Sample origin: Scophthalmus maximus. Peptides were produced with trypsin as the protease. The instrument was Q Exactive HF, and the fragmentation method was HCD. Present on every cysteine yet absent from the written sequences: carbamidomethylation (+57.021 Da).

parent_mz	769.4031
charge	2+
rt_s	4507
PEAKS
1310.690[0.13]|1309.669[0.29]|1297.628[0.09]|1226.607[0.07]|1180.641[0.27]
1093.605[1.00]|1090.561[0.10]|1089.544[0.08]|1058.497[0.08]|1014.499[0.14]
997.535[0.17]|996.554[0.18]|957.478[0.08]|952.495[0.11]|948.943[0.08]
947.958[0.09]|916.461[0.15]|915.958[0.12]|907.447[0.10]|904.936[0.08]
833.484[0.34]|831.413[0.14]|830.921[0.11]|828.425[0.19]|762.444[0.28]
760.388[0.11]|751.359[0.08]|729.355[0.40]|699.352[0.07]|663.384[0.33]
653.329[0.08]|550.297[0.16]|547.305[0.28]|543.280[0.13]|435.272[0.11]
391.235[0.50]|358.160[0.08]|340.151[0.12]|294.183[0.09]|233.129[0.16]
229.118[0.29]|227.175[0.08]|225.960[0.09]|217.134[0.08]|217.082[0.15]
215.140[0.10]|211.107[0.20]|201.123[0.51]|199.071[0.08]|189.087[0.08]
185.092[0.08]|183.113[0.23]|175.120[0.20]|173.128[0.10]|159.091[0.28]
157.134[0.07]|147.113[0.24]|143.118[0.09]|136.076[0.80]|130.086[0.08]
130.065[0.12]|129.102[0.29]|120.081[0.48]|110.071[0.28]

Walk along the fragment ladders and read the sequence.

The precursor ion (m/z 769.4031, charge 2+) has a neutral mass of 1536.792 Da.

y ions read from the C-terminal end; the starting point is water plus a proton (19.018):
y1 175.120: +156.102 = R
y3 435.272: +260.152 = a gap, perhaps F + L/I
y4 550.297: +115.025 = D
y5 663.384: +113.087 = L/I
y6 762.444: +99.060 = V
y7 833.484: +71.040 = A
y8 996.554: +163.070 = Y
y9 1093.605: +97.051 = P
y10 1180.641: +87.036 = S
y11 1309.669: +129.028 = E
Interval from the last y ion to the full peptide (MH+): 228.13 = a gap, perhaps D + L/I, or E + V

b ladder, starting at 1.007 for a proton, read from the N-terminus:
b2 229.118: +228.111 = a gap, perhaps D + L/I, or E + V, or M + P
b3 358.160: +129.042 = E

Sequence with mass gaps: (228.111 Da)ESPYAVLD(260.152 Da)R. Leu and Ile weigh the same, so both are written L.

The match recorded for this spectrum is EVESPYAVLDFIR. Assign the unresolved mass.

228.111: EV, 228.111 by calculation
260.152: FI, 260.152 by calculation
Total: 1536.782 Da calculated, 1536.792 Da from the precursor.

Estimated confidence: 0.90
Fragment matches: 1093.605: y9 | 136.076: imm(Y) | 201.123: a2 | 120.081: imm(F) | 833.484: y7 | 663.384: y5 | 1309.669: y11 | 229.118: b2 | 762.444: y6 | 547.305: y9 2+ | 1180.641: y10 | 175.120: y1 | 211.107: b2-H2O | 996.554: y8 | 550.297: y4 | 217.082: int(ES) | 340.151: b3-H2O | 760.388: prec-H2O 2+ | 435.272: y3 | 185.092: int(SP) | 199.071: int(ES-H2O) | 358.160: b3 | 189.087: int(ES-CO)